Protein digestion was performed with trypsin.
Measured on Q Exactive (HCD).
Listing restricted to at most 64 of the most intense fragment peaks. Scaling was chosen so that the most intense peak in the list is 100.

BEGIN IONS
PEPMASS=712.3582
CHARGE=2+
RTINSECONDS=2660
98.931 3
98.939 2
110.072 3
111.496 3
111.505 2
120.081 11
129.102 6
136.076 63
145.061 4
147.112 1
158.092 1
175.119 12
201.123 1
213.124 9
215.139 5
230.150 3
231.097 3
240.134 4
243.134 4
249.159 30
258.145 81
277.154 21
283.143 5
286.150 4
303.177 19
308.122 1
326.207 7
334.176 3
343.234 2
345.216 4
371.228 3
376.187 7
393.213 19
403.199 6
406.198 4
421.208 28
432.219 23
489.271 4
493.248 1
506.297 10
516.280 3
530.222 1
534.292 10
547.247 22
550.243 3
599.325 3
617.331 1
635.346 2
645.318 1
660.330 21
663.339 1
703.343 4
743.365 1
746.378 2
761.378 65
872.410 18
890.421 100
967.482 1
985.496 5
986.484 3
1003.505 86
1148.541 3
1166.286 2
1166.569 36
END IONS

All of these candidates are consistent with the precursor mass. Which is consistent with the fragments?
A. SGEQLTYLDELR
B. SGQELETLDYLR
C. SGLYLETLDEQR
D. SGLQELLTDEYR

C, that is, SGLYLETLDEQR.

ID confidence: near certain, 99%
Annotation:
136.076 imm. Y
145.061 b2
158.092 y1-NH3
175.119 y1
215.139 int TL
230.150 a3
231.097 int ET
240.134 b3-H2O
243.134 int LE
249.159 int LY-CO
258.145 b3
277.154 int LY
286.150 y2-NH3
303.177 y2
334.176 int GLY
393.213 a4
403.199 b4-H2O
406.198 int YLE
421.208 b4
432.219 y3
493.248 y8-H2O 2+
506.297 a5
516.280 b5-H2O
530.222 y4-NH3
534.292 b5
547.247 y4
645.318 b6-H2O
660.330 y5
663.339 b6
743.365 y6-H2O
746.378 b7-H2O
761.378 y6
872.410 y7-H2O
890.421 y7
985.496 y8-H2O
986.484 y8-NH3
1003.505 y8
1166.569 y9